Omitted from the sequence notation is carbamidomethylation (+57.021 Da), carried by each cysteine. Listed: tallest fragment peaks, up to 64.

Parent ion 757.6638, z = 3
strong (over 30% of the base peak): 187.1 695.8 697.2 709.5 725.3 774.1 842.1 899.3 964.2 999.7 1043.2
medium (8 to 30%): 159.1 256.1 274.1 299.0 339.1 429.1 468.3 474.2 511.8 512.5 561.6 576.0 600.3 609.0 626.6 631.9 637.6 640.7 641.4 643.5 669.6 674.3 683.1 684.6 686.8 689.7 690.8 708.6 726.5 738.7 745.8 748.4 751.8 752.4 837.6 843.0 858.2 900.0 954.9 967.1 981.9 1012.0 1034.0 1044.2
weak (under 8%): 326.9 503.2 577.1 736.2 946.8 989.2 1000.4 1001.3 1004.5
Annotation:
a(2) 159.1
b(2) 187.1
b(3)-H2O 256.1
b(3) 274.1
b(4)-H2O 326.9
y(3) 339.1
y(4) 468.3
b(5) 474.2
y(9)²⁺ 511.8
y(15)³⁺ 600.3
y(11)²⁺ 640.7
y(18)³⁺ 695.8
y(12)²⁺ 709.5
b(7) 725.3
prec-H2O³⁺ 751.8
y(13)²⁺ 774.1
y(14)²⁺ 842.1
y(15)²⁺ 899.3
y(16)²⁺ 964.2
b(17)²⁺ 967.1
y(17)²⁺ 999.7
y(9)-H2O 1004.5
y(18)²⁺ 1043.2
Top candidate: GESAEDK[Label:13C(6)15N(2)]EHEEGR[Label:13C(6)15N(4)]DSEEGPR[Label:13C(6)15N(4)] (99%)
PTMs: a heavy SILAC label on K7, a heavy SILAC label on R13 and a heavy SILAC label on R20
Formula: C69[13C]18H135N19[15N]10O41
Explained intensity: 58%
Bond coverage: 11 of 19
Protein: Hepatoma-derived growth factor-related protein 2 (HDGFL2, Q7Z4V5)
Protein positions: 611-630
Measured neutral mass: 2269.970 Da
Residues the ladder does not order: G1-E2, G12-E16, G18-R20

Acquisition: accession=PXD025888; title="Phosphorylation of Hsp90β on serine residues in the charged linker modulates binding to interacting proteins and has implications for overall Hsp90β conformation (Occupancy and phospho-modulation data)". Organism(s): Homo sapiens. Acquisition instrument: Orbitrap Fusion. Fragment m/z values are accurate only to about 0.5.